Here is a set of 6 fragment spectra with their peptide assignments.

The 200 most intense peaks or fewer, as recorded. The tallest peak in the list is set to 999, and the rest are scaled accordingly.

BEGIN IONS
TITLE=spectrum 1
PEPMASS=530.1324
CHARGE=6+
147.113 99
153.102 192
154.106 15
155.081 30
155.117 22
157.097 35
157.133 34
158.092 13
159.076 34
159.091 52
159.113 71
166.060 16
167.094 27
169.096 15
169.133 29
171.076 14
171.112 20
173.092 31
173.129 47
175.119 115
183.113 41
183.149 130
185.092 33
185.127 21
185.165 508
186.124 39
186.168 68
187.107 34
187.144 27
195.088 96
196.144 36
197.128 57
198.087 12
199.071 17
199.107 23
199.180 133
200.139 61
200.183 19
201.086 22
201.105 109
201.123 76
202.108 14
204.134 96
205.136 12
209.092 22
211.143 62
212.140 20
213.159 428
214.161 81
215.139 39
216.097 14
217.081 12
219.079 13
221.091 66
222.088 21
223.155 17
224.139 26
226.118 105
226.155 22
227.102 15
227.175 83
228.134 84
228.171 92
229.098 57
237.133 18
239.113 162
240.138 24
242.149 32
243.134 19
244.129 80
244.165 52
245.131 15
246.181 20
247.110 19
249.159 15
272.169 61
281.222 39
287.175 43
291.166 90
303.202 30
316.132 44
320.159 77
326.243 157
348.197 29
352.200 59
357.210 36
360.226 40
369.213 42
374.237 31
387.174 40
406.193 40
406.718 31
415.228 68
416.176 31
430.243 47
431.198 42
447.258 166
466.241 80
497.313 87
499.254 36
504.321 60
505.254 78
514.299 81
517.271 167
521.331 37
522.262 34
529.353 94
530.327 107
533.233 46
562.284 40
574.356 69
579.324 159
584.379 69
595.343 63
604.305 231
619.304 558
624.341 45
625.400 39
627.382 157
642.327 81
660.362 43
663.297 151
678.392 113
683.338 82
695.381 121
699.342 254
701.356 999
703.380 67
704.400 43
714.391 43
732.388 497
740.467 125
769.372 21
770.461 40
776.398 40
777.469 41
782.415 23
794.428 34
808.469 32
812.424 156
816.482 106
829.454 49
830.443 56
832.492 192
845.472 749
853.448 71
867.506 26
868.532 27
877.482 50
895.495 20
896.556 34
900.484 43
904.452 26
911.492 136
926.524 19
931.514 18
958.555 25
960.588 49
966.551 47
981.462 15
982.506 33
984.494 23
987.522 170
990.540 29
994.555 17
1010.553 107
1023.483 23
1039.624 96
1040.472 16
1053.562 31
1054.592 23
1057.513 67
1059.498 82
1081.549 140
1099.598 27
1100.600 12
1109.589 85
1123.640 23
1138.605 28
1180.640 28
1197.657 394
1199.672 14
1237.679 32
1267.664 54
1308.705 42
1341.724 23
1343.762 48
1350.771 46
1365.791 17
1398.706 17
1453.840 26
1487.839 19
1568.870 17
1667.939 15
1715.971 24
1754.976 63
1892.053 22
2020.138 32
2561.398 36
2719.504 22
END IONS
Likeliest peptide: VKPMSAPSRPSVALSVDKKPISAKPSSSAPR [good]
Bonds covered: 18 of 30
Precursor neutral mass: 3174.751 Da
Interpreted peaks: 701.36 y7, 1197.66 y12, 604.31 y6, 987.52 y10, 517.27 y5, 812.42 y8-NH3, 175.12 y1, 228.17 b2, 683.34 y7-H2O, 853.45 b17-NH3(2+), 415.23 y8(2+), 1754.98 y17, 211.14 b2-NH3, 272.17 y2, 829.45 y8, 430.24 y4, 624.34 PSRPSV internal, 316.13 PMS internal, 900.48 y9, 369.21 PISA internal, 1308.71 b13, 2020.14 y20-H2O, 1237.68 b12, 406.72 y8-NH3(2+), 1138.61 b11, 1180.64 y12-NH3, 1453.84 y14, 1054.59 y21-NH3(2+), 1568.87 y15, 1667.94 y16, 158.09 y1-NH3

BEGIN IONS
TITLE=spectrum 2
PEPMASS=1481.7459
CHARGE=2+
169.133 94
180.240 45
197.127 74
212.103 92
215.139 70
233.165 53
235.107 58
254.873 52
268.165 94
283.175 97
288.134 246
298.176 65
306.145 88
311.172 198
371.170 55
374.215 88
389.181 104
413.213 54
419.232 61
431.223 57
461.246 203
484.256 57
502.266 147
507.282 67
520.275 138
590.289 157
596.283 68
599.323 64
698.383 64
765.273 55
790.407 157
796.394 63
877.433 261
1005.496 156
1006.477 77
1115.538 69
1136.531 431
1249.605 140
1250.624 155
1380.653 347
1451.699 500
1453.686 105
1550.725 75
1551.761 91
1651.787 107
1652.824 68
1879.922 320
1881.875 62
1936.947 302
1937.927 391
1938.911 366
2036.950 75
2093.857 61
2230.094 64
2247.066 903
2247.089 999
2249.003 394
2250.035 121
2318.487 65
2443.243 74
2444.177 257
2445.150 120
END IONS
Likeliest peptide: ASFITPVPGGVGPMTVAMLMQSTVESAQR [firm]
Bonds covered: 17 of 28
Precursor neutral mass: 2961.477 Da
Interpreted peaks: 2247.09 y22, 1451.70 y13, 1136.53 y10, 1380.65 y12, 1879.92 y17, 1936.95 y18, 877.43 y8, 288.13 b3-H2O, 461.25 y4, 311.17 VPGG internal, 590.29 y5, 790.41 y7, 1005.50 y9, 502.27 b5-H2O, 1249.61 y11, 520.28 b5, 1651.79 y15, 169.13 PV-CO internal, 212.10 PGG internal, 306.15 b3, 374.22 y3, 197.13 PV internal, 2443.24 y24, 215.14 IT internal, 1115.54 y22-NH3(2+), 298.18 TPV internal, 698.38 b7-H2O, 599.32 b6-H2O, 2230.09 y22-NH3, 419.23 b4, 235.11 SF internal

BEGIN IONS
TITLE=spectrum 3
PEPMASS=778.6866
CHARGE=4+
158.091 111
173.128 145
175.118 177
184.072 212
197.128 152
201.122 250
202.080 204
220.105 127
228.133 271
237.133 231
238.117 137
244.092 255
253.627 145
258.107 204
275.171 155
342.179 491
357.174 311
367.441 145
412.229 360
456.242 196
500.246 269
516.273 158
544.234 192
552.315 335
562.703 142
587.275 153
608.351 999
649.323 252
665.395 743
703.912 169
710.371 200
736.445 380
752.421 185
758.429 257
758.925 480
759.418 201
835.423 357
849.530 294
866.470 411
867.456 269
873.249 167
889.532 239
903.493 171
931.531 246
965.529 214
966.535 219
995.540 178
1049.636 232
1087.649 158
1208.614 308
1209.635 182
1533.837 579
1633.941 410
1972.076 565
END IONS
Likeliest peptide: ASPPFPLISNVQDLVQEVQTVLKPVHQK [good]
Bonds covered: 7 of 27
Precursor neutral mass: 3110.717 Da
Interpreted peaks: 608.35 y5, 1972.08 y17-NH3, 342.18 PPF internal, 758.93 y13-NH3(2+), 736.45 y6, 412.23 y3, 552.32 PPFPL internal, 357.17 QDL internal, 849.53 y7, 228.13 a3, 500.25 b5, 758.43 y13-H2O(2+), 1049.64 y9, 456.24 VQDL internal, 275.17 y2, 238.12 b3-H2O

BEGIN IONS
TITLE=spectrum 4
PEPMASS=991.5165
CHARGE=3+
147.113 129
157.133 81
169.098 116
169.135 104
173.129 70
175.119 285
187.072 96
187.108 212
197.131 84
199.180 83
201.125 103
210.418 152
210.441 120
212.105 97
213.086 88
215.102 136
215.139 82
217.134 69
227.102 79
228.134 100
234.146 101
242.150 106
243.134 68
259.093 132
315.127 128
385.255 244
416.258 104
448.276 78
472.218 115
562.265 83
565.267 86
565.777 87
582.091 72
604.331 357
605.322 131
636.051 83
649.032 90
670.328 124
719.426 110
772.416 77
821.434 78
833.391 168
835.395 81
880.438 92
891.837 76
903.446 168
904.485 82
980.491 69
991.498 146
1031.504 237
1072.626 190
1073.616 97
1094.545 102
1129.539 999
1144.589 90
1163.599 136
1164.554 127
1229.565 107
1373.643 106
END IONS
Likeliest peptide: GEQILLSDNAASLAVQAFLQMC[+57.0215]NLPIR [good]
Bonds covered: 8 of 26
Precursor neutral mass: 2971.528 Da
Interpreted peaks: 175.12 y1, 385.26 y3, 1031.50 y8, 903.45 y7, 315.13 b3, 1094.55 b11-H2O, 187.07 b2, 1144.59 y9, 772.42 y6

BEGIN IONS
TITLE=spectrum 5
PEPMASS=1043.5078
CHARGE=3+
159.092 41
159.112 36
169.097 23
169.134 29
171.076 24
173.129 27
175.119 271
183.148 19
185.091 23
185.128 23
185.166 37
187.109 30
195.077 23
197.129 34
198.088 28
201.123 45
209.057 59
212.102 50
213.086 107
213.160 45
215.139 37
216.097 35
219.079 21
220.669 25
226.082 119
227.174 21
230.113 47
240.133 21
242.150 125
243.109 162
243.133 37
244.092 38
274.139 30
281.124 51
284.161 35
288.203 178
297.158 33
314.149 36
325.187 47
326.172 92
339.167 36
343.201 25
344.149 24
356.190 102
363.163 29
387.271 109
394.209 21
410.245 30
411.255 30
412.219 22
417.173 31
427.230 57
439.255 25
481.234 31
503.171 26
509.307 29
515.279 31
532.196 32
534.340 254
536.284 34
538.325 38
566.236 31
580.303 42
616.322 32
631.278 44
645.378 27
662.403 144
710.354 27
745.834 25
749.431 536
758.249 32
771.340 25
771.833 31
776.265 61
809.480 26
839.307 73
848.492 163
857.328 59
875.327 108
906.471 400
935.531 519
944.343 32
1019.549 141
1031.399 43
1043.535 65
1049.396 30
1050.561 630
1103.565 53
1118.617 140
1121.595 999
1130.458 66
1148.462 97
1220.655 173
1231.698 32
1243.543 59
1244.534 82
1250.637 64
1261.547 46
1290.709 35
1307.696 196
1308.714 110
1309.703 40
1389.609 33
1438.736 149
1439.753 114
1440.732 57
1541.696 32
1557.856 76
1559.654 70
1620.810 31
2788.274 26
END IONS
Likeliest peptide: GSSGQDDEVSSVLQTSIMSVADSVSQFVLR [firm]
Bonds covered: 21 of 29
Precursor neutral mass: 3127.502 Da
Interpreted peaks: 1121.60 y10, 1050.56 y9, 749.43 y6, 935.53 y8, 175.12 y1, 534.34 y4, 1307.70 y12, 288.20 y2, 1220.66 y11, 848.49 y7, 1438.74 y13, 662.40 y5, 242.15 LQ internal, 387.27 y3, 875.33 b9, 1148.46 b12, 1244.53 b13-NH3, 1130.46 b12-H2O, 776.27 b8, 857.33 b9-H2O, 1243.54 b13-H2O, 212.10 QT-H2O internal, 230.11 QT internal, 1261.55 b13, 213.16 VL internal, 201.12 SI internal, 1031.40 b11-H2O, 244.09 QD internal, 185.17 VL-CO internal, 159.11 VS-CO internal, 216.10 SQ internal, 1389.61 b14, 758.25 b8-H2O, 532.20 b6, 417.17 b5, 274.14 VSS internal, 187.11 VS internal, 1049.40 b11, 363.16 SQF internal, 198.09 SQ-H2O internal, 645.38 y5-NH3, 173.13 SI-CO internal, 169.10 VS-H2O internal, 219.08 MS internal

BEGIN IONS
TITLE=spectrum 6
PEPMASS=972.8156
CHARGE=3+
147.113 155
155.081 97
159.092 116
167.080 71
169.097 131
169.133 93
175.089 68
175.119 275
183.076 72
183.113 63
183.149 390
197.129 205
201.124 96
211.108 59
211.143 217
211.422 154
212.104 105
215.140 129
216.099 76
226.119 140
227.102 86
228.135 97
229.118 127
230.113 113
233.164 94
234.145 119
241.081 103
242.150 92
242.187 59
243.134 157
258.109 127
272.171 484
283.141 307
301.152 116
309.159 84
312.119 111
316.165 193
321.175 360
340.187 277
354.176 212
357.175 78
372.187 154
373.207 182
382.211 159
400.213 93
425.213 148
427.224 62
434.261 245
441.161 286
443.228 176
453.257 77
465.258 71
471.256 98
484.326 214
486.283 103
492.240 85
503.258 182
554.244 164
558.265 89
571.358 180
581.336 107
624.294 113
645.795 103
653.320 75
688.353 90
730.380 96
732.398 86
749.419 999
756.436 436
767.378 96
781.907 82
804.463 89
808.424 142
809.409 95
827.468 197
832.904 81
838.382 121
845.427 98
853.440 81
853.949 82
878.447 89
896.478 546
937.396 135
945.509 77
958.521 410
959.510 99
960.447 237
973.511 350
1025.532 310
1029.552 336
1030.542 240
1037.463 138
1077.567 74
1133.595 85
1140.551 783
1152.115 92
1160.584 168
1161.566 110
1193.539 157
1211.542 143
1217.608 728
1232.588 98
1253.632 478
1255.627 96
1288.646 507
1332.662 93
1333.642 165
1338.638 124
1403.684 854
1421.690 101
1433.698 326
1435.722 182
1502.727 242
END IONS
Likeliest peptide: IKESETFSDSSPIEIIDEFPAFISSK [firm]
Bonds covered: 15 of 25
Precursor neutral mass: 2915.425 Da
Interpreted peaks: 749.42 y7, 1403.68 b13-H2O, 1140.55 y10, 896.48 y8, 1253.63 y11, 321.18 y3, 1025.53 y9, 340.19 PIE internal, 434.26 y4, 316.17 FPA internal, 1333.64 b24-NH3(2+), 554.24 b10-NH3(2+), 1193.54 b11-H2O, 147.11 y1, 1211.54 b11, 1037.46 b9, 234.15 y2, 581.34 y5, 645.80 b12-H2O(2+), 1421.69 b13, 688.35 b6, 732.40 y7-NH3, 853.95 y15(2+) M+1, 853.44 y15(2+), 242.19 b2

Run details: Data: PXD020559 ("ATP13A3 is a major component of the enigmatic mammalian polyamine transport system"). Organism(s): Cricetulus griseus. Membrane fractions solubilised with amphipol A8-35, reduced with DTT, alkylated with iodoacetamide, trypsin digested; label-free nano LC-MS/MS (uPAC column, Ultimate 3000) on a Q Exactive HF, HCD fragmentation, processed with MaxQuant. The sample was digested using trypsin. MS instrument: Q Exactive HF. Note that fragments of known charge are reported as if singly charged.